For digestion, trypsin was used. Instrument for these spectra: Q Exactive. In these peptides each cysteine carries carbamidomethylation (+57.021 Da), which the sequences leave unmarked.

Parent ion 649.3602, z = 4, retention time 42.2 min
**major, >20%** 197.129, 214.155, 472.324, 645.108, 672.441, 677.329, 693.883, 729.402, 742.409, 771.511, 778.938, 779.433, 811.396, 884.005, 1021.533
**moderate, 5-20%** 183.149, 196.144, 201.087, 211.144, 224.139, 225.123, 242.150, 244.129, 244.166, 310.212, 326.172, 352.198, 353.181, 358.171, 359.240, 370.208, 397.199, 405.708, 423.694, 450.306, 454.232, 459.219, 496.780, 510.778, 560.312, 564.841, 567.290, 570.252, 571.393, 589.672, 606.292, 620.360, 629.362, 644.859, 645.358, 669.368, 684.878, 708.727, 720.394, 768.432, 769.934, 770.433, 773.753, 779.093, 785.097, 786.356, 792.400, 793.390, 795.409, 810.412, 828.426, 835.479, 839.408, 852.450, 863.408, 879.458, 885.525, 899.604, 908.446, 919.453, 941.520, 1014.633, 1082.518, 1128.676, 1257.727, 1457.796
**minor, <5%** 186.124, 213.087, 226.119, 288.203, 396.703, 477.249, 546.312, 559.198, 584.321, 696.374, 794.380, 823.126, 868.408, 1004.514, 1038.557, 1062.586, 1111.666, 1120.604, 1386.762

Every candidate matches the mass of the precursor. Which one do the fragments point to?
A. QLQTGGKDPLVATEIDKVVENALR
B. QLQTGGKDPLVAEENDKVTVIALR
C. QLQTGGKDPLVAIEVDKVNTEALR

Select B (QLQTGGKDPLVAEENDKVTVIALR). b and y ions matched: 19 for A, 30 for B and 21 for C.

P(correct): 99%
Explained peaks: 729.402 is y13++, 779.433 is y14++ M+1, 778.938 is y14++, 672.441 is y6, 771.511 is y7, 811.396 is b8-NH3, 884.005 is y16++, 214.155 is a2, 693.883 is y12++, 472.324 is y4, 1021.533 is b10-NH3, 742.409 is y21+++, 645.108 is precursor-NH3++++, 645.358 is precursor-NH3++++ M+1, 571.393 is y5, 629.362 is y11++, 359.240 is y3, 405.708 is b8-H2O++, 242.150 is b2, 353.181 is b3-NH3, 644.859 is precursor-H2O++++, 810.412 is b8-H2O, 899.604 is y8, 454.232 is b4-NH3, 1014.633 is y9, 835.479 is y15++, 183.149 is int PL-CO, 211.144 is int PL, 941.520 is y17++, 564.841 is y10++, 224.139 is b2-H2O, 908.446 is b9-NH3, 1128.676 is y10, 358.171 is int NDK, 510.778 is b10-H2O++, 589.672 is y16+++, 201.087 is int AE, 620.360 is y11-H2O++, 225.123 is b2-NH3, 684.878 is y12-H2O++, 770.433 is y14-H2O++ M+1, 450.306 is y8++, 708.727 is y20+++, 560.312 is b11-H2O++, 352.198 is b3-H2O, 785.097 is y22+++, 1257.727 is y11, 370.208 is b3, 720.394 is y13-H2O++, 828.426 is b8, 326.172 is int DPL, 1457.796 is y13, 567.290 is b6-H2O, 310.212 is int PLV, 839.408 is b16-H2O++, 244.129 is int KD, 769.934 is y14-H2O++, 186.124 is int GK, 1120.604 is b11-NH3, 1386.762 is y12, 696.374 is b7-NH3, 1038.557 is b10, 288.203 is y2, 213.087 is int DP, 1062.586 is y20++